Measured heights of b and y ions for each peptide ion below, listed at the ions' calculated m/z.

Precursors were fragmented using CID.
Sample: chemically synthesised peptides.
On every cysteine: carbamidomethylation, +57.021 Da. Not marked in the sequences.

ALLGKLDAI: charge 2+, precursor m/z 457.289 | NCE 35
729.451 <100> y7
616.366 <47> y6
185.128 <37> b2
365.229 <25> y7++
782.477 <24> b8
298.213 <15> b3
711.440 <10> b7
391.742 <5> b8++
421.771 <4> y8++
203.139 <3> y2
559.345 <3> y5
596.413 <2> b6
483.329 <2> b5
431.250 <2> y4
355.234 <2> b4
132.102 <2> y1
356.224 <1> b7++
318.166 <1> y3
842.535 <1> y8
242.168 <1> b5++
280.176 <1> y5++

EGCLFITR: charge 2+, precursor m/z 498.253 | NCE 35
389.251 <100> y3
536.319 <83> y4
276.167 <73> y2
649.403 <20> y5
405.221 <12> y6++
607.254 <9> b5
175.119 <9> y1
347.102 <7> b3
460.186 <6> b4
720.339 <6> b6
187.071 <4> b2
821.386 <3> b7
809.434 <2> y6
866.455 <2> y7
433.731 <1> y7++

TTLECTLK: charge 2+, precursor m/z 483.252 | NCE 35
763.402 <100> y6
650.318 <27> y5
203.103 <26> b2
382.205 <13> y6++
521.275 <9> y4
445.229 <5> b4
432.728 <5> y7++
864.450 <3> y7
819.392 <2> b7
361.245 <2> y3
316.187 <2> b3
260.197 <1> y2
147.113 <1> y1
706.308 <1> b6
605.260 <1> b5
261.141 <1> y4++

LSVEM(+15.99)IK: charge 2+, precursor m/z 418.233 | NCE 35
635.343 <100> y5
201.123 <35> b2
722.375 <33> y6
536.275 <27> y4
318.175 <11> y5++
407.232 <5> y3
361.691 <2> y6++
689.354 <2> b6
260.197 <1> y2
147.113 <1> y1
300.192 <1> b3
429.234 <1> b4
576.270 <1> b5

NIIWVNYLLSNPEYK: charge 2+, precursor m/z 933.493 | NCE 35
737.346 <100> y6
536.271 <74> y4
650.314 <61> y5
850.430 <57> y7
1129.641 <55> b9
1216.672 <43> b10
1240.621 <39> y10
819.930 <34> y13++
1525.769 <30> y12
1339.689 <29> y11
1330.715 <26> b11
1016.556 <22> b8
963.515 <21> y8
903.472 <19> b7
626.366 <19> b5
527.298 <16> b4
341.218 <13> b3
1126.578 <11> y9
310.176 <10> y2
1638.853 <10> y13
1719.874 <7> b14
740.409 <7> b6
1556.811 <5> b13
763.388 <4> y12++
439.219 <3> y3
482.261 <3> y8++
670.348 <2> y11++
1427.768 <2> b12
620.814 <1> y10++
876.472 <1> y14++

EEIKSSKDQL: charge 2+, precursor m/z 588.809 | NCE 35
677.346 <100> y6
459.766 <89> y8++
805.441 <51> y7
259.092 <35> b2
523.262 <34> b9++
918.525 <29> y8
524.288 <22> y9++
802.430 <16> b7
917.457 <14> b8
403.224 <14> y7++
372.177 <13> b3
503.282 <11> y4
674.336 <10> b6
260.160 <9> y2
500.271 <8> b4
375.187 <7> y3
1047.568 <1> y9
294.155 <1> b5++
1045.516 <1> b9
295.661 <1> y5++

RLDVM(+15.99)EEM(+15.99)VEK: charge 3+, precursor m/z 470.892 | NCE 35
385.219 <100> b3
632.781 <58> b10++
316.165 <49> b5++
484.288 <46> b4
780.344 <38> y6
464.194 <30> y7++
651.302 <16> y5
568.260 <16> b9++
380.687 <14> b6++
631.323 <14> b5
513.728 <13> y8++
518.726 <12> b8++
522.259 <12> y4
147.113 <10> y1
375.224 <9> y3
270.192 <8> b2
276.155 <8> y2
390.676 <6> y6++
445.208 <6> b7++
760.366 <4> b6
326.155 <4> y5++
261.633 <3> y4++
1036.444 <2> b8
571.241 <1> y9++
889.408 <1> b7
627.783 <1> y10++
927.380 <1> y7
188.116 <1> y3++
138.581 <1> y2++
1135.512 <1> b9

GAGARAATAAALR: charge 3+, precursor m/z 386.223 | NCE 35
514.802 <100> y11++
430.277 <32> y4
364.196 <27> b9++
359.240 <23> y3
399.714 <18> b10++
328.677 <12> b8++
129.066 <12> b2
501.314 <11> y5
301.685 <9> y6++
288.203 <8> y2
278.154 <8> b7++
435.233 <8> b11++
251.161 <8> y5++
602.362 <6> y6
555.300 <6> b7
656.347 <5> b8
215.642 <4> y4++
727.385 <3> b9
486.291 <3> y10++
450.772 <3> y9++
484.263 <2> b6
413.226 <1> b5
175.119 <1> y1
491.775 <1> b12++
257.124 <1> b4
186.087 <1> b3
180.124 <1> y3++
372.722 <1> y8++
242.635 <1> b6++
337.203 <1> y7++
798.422 <1> b10
207.116 <1> b5++
550.320 <1> y12++
673.399 <1> y7
869.459 <1> b11
744.436 <1> y8

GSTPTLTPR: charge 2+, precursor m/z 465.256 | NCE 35
342.706 <100> y6++
684.404 <53> y6
393.229 <38> y7++
373.219 <23> y3
272.172 <18> y2
557.293 <14> b6
658.341 <10> b7
246.108 <7> b3
587.351 <4> y5
486.303 <3> y4
444.209 <3> b5
785.452 <2> y7
755.393 <1> b8
175.119 <1> y1
294.179 <1> y5++
145.061 <1> b2

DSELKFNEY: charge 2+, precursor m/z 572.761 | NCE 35
963.442 <100> b8
700.330 <38> y5
445.193 <36> b4
182.081 <34> y1
482.225 <33> b8++
813.414 <30> y6
834.399 <22> b7
332.109 <19> b3
942.457 <12> y7
311.124 <10> y2
425.167 <9> y3
720.356 <9> b6
203.066 <7> b2
515.248 <6> y8++
407.211 <2> y6++
287.148 <1> b5++
573.288 <1> b5
350.669 <1> y5++
1029.489 <1> y8

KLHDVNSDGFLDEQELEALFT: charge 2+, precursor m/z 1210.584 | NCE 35
1151.055 <100> b20++
1020.979 <42> b18++
1077.521 <37> b19++
985.461 <18> b17++
909.442 <12> b8
1341.643 <8> b12
920.939 <7> b16++
1226.616 <6> b11
1113.532 <5> b10
1470.686 <4> b13
1079.526 <3> y9
1840.871 <3> b16
864.397 <3> b15++
1727.787 <3> b15
1598.745 <3> b14
1511.726 <2> y13
593.341 <2> b5
966.464 <2> b9
707.383 <2> b6
950.483 <1> y8
1969.914 <1> b17
794.416 <1> b7
494.272 <1> b4
799.876 <1> b14++
1146.537 <1> y20++
580.298 <1> y5
693.382 <1> y6
735.847 <1> b13++
1827.828 <1> y16
1194.552 <1> y10
1454.705 <1> y12
822.424 <1> y7
1713.785 <1> y15
1926.897 <1> y17
1307.637 <1> y11
379.245 <1> b3
380.218 <1> y3
451.255 <1> y4
557.270 <1> b10++
1626.753 <1> y14
671.325 <1> b12++

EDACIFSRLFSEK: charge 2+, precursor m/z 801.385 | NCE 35
679.350 <100> y11++
1013.541 <27> y8
1239.583 <18> b10
779.441 <17> y6
1455.657 <13> b12
866.473 <13> y7
1126.625 <10> y9
1092.514 <10> b9
736.864 <10> y12++
363.187 <9> y3
510.256 <7> y4
979.430 <7> b8
1326.615 <6> b11
623.340 <6> y5
643.832 <5> y10++
476.145 <3> b4
1286.656 <2> y10
728.332 <2> b12++
589.229 <2> b5
563.816 <2> y9++
276.155 <2> y2
316.114 <1> b3
490.219 <1> b8++
620.295 <1> b10++
1357.693 <1> y11
507.274 <1> y8++
546.761 <1> b9++
663.811 <1> b11++
245.077 <1> b2
823.329 <1> b7
390.224 <1> y6++
1472.720 <1> y12

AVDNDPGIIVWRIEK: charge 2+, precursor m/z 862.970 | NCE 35
1210.731 <100> y10
605.869 <56> y10++
515.210 <26> b5
720.404 <22> y12++
830.488 <19> y6
943.572 <16> y7
731.420 <14> y5
777.917 <11> y13++
782.368 <8> b8
545.341 <5> y4
895.452 <5> b9
994.520 <4> b10
663.382 <3> y11++
1578.828 <3> b14
789.917 <3> b14++
1449.785 <3> b13
1113.678 <3> y9
1336.701 <2> b12
827.452 <2> y14++
1056.656 <2> y8
400.183 <2> b4
1180.600 <2> b11
1325.758 <2> y11
669.284 <2> b7
668.854 <1> b12++
389.239 <1> y3
725.396 <1> b13++
286.140 <1> b3
528.832 <1> y8++
1554.828 <1> y13
612.262 <1> b6
276.155 <1> y2
1439.801 <1> y12
472.290 <1> y7++
557.343 <1> y9++

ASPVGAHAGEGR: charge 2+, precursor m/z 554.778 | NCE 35
475.744 <100> y10++
697.338 <24> y7
754.359 <15> y8
519.260 <15> y11++
626.300 <11> y6
489.242 <11> y5
691.352 <7> b8
418.204 <6> y4
349.172 <6> y7++
483.256 <5> b6
377.683 <4> y8++
412.219 <4> b5
232.140 <4> y2
439.212 <4> b10++
467.723 <4> b11++
175.119 <4> y1
427.217 <3> y9++
620.315 <3> b7
877.416 <3> b10
950.480 <3> y10
934.438 <3> b11
853.427 <2> y9
748.374 <1> b9
355.198 <1> b4
256.129 <1> b3
361.183 <1> y3
346.180 <1> b8++
1037.512 <1> y11